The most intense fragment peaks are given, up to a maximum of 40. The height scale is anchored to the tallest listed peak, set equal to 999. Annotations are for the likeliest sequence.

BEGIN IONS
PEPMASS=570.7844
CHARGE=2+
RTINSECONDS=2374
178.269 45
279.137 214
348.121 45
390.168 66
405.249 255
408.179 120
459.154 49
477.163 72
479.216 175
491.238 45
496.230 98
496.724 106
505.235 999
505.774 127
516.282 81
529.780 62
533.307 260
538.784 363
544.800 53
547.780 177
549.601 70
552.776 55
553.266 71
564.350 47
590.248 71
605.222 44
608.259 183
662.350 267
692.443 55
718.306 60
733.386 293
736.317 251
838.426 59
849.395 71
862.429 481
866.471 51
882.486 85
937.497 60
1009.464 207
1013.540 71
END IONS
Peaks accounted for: y2 +M[Oxidation]L = 279.137; y3 +E = 408.179; y4 +A = 479.216; y5 +E = 608.259; y6 +Q = 736.317; y7 +I = 849.395; b3 +KYI = 405.249; b4 +Q = 533.307; b5 +E = 662.350; b6 +A = 733.386; b7 +E = 862.429; b8 +M[Oxidation] = 1009.464; b8 2+ = 505.235; y3-H2O = 390.168; y5-H2O = 590.248; y6-H2O = 718.306; b4-NH3 = 516.282; b8-H2O 2+ = 496.230; b8-NH3 2+ = 496.724; precursor-CH4SO 2+ = 538.784; int AEM[Oxidation] = 348.121; int EAEM[Oxidation] = 477.163
Candidate: KYIQEAEM[Oxidation]L 99%
Molecular formula: C50H81N11O17S
Theoretical neutral mass: 1139.5533 Da
Precursor mass error: +0.9 ppm
Explained intensity: 79%
Bond coverage: 7 of 8
Protein match: Cleavage stimulation factor subunit 1 (CSTF1, Q05048)
Residues: 212-220
Residues whose order the peaks leave open: K1-Y2

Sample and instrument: The material is from Homo sapiens. Sample conditions: extract: HLA ligand immunoaffinity purification; method: Orbitrap Fusion Lumos DDA. No protease was added before measurement. Frag. method: CID.